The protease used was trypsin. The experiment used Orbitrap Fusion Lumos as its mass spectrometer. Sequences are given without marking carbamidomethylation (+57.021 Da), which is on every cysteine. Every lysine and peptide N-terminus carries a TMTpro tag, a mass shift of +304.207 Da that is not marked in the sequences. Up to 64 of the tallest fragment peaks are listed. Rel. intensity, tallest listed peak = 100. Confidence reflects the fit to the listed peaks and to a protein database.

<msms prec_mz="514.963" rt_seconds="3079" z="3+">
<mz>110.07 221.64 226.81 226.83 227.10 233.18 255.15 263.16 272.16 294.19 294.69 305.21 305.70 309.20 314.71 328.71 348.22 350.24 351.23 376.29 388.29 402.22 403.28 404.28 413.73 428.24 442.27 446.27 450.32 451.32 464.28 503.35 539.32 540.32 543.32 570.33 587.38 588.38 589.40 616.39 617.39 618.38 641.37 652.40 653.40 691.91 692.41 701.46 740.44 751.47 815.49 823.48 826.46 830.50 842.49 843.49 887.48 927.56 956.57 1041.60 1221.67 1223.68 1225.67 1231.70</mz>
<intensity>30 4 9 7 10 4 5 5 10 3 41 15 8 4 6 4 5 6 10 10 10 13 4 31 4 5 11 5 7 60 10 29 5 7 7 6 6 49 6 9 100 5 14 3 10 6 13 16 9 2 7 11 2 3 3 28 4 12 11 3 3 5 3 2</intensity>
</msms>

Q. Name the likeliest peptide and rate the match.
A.
#1 HTIM[+15.9949]VANLAPR 99%

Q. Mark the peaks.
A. y_6 at 641.37; y_7 at 740.44; y_8 at 887.48; b_1 at 442.27; b_1^2 at 221.64; b_2 at 543.32; b_2^2 at 272.16; b_3^2 at 328.71; b_4^2 at 402.22; y_2-NH3 at 255.15; y_8-CH4SO at 823.48; b_2-H2O^2 at 263.16; H immonium at 110.07; whole tag at 305.21

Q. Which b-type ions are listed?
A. b1, b2, b3 and b4.

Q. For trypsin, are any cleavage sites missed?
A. None present.

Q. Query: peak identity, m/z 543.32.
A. It is b_2 at m/z 543.32: the first 2 residues (HT), charge 1+.